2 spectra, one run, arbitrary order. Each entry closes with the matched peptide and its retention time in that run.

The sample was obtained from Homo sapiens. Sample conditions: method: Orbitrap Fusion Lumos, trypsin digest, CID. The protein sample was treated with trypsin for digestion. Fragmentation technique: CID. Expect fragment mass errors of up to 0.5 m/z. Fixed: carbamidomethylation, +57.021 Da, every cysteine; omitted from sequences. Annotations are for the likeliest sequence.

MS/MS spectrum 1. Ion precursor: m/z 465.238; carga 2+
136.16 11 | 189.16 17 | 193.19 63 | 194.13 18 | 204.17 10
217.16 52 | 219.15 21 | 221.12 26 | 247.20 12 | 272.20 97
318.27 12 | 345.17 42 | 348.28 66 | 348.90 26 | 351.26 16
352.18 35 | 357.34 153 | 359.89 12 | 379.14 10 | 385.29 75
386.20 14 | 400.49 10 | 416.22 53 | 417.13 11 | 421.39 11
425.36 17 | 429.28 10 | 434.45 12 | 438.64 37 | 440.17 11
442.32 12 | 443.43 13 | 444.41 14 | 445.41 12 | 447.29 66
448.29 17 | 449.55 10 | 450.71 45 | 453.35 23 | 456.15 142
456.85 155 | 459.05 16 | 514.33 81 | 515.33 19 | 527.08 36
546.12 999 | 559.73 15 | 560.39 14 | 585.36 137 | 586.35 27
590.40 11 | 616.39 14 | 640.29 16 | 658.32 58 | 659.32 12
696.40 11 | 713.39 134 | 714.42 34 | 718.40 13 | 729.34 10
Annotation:
ion	m/z
y2	272.20
y3	385.29
y4	514.33
y5	585.36
y6	713.39
y6 2+	357.34
b2	217.16
b3	345.17
b4	416.22
b6	658.32
precursor-H2O 2+	456.15
y3 13C	386.20
b4 13C	417.13
y4 13C	515.33
y5 13C	586.35
b6 13C	659.32
y6 13C	714.42
Interpretation: SEQAELPR
ID confidence: 99%
tR = 20.0 min

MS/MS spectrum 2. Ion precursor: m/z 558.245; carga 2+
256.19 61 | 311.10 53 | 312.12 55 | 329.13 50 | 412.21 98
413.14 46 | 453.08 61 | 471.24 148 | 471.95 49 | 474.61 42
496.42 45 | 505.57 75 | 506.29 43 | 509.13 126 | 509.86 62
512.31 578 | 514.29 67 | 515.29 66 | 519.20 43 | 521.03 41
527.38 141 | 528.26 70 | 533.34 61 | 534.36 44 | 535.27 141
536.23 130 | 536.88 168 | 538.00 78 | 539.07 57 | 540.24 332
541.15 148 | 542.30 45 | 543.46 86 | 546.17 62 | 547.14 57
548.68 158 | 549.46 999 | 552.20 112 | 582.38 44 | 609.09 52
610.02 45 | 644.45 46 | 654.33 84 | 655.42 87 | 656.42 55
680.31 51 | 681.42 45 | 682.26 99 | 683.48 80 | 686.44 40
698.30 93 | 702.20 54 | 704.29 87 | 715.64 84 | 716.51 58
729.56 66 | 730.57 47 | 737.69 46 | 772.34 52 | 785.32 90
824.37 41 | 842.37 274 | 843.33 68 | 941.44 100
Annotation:
ion	m/z
y4	535.27
y5	698.30
y6	785.32
y7	842.37
y8	941.44
y8 2+	471.24
y5-H2O	680.31
y7-H2O	824.37
b3-H2O	256.19
precursor-H2O 2+	549.46
y7 13C	843.33
Interpretation: SSVGSYFHTM
ID confidence: 99%
tR = 57.8 min